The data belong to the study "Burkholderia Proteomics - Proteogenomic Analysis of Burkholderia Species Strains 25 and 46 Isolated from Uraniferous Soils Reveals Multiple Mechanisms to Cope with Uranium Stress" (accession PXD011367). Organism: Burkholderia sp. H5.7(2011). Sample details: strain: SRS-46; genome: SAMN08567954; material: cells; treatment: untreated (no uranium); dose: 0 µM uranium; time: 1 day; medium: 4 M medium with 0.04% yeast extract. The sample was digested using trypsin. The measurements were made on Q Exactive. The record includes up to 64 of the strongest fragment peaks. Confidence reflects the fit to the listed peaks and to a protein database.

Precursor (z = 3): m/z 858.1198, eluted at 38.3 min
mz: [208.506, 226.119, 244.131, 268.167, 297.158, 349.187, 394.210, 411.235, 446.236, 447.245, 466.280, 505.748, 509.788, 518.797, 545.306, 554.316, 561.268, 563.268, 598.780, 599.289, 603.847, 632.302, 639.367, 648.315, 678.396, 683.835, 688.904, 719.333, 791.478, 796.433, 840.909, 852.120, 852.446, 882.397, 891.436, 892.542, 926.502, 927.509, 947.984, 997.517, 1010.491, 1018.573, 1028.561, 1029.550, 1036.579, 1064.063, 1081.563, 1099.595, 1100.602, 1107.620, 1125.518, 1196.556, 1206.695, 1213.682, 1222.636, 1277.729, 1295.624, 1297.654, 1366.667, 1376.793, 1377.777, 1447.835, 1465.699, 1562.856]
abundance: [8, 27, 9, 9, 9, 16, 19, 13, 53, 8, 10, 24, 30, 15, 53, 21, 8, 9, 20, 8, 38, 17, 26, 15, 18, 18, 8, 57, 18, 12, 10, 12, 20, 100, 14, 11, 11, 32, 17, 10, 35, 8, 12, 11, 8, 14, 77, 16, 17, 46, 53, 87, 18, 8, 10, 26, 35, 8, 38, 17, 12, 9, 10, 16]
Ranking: unassigned